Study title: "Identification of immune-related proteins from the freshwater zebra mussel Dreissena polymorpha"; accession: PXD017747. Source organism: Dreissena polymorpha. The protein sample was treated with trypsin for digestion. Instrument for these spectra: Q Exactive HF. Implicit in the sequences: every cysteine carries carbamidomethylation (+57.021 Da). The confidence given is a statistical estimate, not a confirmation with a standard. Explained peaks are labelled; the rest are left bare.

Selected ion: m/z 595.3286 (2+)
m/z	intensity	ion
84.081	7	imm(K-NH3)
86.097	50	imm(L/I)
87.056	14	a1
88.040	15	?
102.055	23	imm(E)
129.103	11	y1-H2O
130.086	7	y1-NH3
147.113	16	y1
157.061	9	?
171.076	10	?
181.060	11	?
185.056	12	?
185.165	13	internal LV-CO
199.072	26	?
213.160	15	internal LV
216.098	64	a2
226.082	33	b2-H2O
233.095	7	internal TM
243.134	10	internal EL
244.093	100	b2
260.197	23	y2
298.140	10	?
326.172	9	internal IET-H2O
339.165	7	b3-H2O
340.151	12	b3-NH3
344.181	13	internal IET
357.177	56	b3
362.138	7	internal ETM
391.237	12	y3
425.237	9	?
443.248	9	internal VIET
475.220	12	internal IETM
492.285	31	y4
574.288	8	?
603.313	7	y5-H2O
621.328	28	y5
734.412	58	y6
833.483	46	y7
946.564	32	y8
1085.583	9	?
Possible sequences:
- NELVIETMLK [99%]
Formula: C52H92N12O17S; Theoretical neutral mass: 1188.6424 Da; Precursor mass error: +0.2 ppm; Matched intensity: 86%; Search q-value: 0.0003; Residues whose order the peaks leave open: N1-E2